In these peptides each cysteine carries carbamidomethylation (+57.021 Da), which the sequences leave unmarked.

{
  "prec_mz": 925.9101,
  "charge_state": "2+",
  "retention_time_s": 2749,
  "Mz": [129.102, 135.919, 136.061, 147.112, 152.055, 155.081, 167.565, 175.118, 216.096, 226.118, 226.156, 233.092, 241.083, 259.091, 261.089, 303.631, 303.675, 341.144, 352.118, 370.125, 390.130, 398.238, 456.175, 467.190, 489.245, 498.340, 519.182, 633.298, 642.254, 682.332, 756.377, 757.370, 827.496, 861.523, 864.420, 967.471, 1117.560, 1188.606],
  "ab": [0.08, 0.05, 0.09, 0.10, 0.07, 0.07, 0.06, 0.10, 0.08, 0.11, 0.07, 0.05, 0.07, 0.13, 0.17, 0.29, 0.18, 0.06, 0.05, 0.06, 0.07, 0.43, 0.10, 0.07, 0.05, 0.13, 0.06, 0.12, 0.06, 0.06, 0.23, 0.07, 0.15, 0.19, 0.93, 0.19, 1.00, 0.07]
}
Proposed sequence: MEEESGAPGVPSGN[Ammonia-loss]GAPGPK
Assignment confidence: 35%
Other possibilities: n/a
Peak assignments: y1-H2O (129.102) | y1 (147.112) | PG internal (155.081) | SGA internal (216.096) | GAP internal (226.118) | y2-H2O (226.156) | a2 (233.092) | EE-H2O internal (241.083) | EE internal (259.091) | b2 (261.089) | b3 (390.130) | y4 (398.238) | PSGN[Ammonia-loss]GA internal (467.190) | b4 (519.182) | y10 (864.420) | y13 (1117.560) | y14 (1188.606)

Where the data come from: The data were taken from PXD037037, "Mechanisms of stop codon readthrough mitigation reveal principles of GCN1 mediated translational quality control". The study covers Caenorhabditis elegans and Homo sapiens. enzyme=trypsin. Instrument and fragmentation method: Q Exactive HF, HCD.